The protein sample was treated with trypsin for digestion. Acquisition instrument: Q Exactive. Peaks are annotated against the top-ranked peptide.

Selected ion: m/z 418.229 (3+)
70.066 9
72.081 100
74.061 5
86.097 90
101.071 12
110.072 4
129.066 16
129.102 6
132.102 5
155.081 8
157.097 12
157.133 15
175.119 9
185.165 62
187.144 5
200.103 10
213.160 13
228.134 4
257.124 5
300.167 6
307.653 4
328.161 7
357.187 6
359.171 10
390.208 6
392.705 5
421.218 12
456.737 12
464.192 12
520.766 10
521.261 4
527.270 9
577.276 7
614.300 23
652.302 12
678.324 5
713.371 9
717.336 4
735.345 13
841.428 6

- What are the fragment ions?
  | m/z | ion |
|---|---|
| 175.119 | y1 +R |
| 390.208 | y3 +SQ |
| 527.270 | y4 +H |
| 614.300 | y5 +S |
| 307.653 | y5++ |
| 713.371 | y6 +V |
| 357.187 | y6++ |
| 392.705 | y7++ +A |
| 841.428 | y8 +G |
| 421.218 | y8++ |
| 456.737 | y9++ +A |
| 520.766 | y11++ +GA |
| 213.160 | b2 +LV |
| 185.165 | a2 |
| 129.066 | internal-GA |
| 129.102 | internal-VG-CO |
| 157.097 | internal-VG |
| 200.103 | internal-GAA |
| 228.134 | internal-VGA |
| 257.124 | internal-GAAG |
| 72.081 | imm V |
| 86.097 | imm L/I |
| 101.071 | imm Q |
| 110.072 | imm H |

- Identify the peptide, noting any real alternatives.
  LVGAAGAVSHSQR
Confidence in the match: 0.99
Alternative assignments: -

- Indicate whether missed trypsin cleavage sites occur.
  No.

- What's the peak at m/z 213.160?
  The peak at m/z 213.160 is b2: the first 2 residues (LV), charge 1+.

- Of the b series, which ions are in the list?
  b2.